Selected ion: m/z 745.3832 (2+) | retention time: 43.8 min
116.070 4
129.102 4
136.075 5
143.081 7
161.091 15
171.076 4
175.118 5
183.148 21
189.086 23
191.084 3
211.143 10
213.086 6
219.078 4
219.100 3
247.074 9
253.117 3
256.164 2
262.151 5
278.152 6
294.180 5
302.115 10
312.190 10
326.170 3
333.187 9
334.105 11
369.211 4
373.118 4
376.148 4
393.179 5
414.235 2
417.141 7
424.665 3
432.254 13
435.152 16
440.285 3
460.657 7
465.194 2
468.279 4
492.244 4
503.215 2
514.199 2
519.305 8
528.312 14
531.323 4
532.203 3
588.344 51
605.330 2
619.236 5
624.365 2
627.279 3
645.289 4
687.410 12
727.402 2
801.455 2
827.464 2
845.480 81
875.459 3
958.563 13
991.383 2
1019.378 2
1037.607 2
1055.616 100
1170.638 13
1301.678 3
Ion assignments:
y1 +R 175.118
y2 +S 262.151
y3 +A 333.187
y4 +V 432.254
y5 +V 531.323
y6 +G 588.344
y7 +V 687.410
y9 +TG 845.480
y10 +I 958.563
y11 +P 1055.616
y11^2 528.312
y12 +D 1170.638
y13 +M 1301.678
b2 +TS 189.086
b4 +MD 435.152
b5 +P 532.203
b6 +I 645.289
y8-NH3 727.402
y9-H2O 827.464
y9-H2O^2 414.235
y11-H2O 1037.607
y11-H2O^2 519.305
b2-H2O 171.076
b3-H2O 302.115
b4-H2O 417.141
b5-H2O 514.199
b6-H2O 627.279
a2 161.091
int(PI-CO) 183.148
int(SM-CO) 191.084
int(PI) 211.143
int(DP) 213.086
int(SM) 219.078
int(MD) 247.074
int(VGV) 256.164
int(PIT-H2O) 294.180
int(PIT) 312.190
int(DPI) 326.170
int(SMD) 334.105
int(PITG) 369.211
int(PITGV) 468.279
Match: TSMDPITGVGVVASR (99%)
Mods: none
Formula: C62H108N18O22S
Error: -5.9 ppm
Taxon: Homo sapiens
Neutral mass: 1488.752 Da
Stretches of unproven order: T1-S2, T7-G8

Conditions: Organism(s): Homo sapiens. These are HCD spectra.